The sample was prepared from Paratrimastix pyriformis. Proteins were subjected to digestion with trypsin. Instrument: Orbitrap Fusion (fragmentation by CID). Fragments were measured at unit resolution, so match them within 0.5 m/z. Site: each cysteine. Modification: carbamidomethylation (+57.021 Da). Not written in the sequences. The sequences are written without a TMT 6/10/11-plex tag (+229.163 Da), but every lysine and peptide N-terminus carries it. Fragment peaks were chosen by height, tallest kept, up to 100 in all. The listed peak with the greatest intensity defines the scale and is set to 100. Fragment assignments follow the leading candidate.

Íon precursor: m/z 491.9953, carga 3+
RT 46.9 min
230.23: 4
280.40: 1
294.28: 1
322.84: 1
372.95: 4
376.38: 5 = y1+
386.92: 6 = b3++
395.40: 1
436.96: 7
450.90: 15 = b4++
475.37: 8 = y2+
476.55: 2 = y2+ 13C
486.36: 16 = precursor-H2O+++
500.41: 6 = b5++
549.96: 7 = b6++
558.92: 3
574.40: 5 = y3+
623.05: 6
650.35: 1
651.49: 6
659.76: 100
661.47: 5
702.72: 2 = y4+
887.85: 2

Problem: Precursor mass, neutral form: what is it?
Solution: M = (m/z − 1.00728) × 3 = 1472.964 Da.

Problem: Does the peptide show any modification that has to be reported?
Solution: None.

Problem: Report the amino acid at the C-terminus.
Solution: Lysine (K)

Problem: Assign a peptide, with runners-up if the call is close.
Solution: KGQQVVK
Conf.: confident
Close rivals: n/a

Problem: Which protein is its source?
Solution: pyruvate dehydrogenase (NADP(+)) (B0F472), residues 592 to 598 (not unique: other genes encoding it, 1).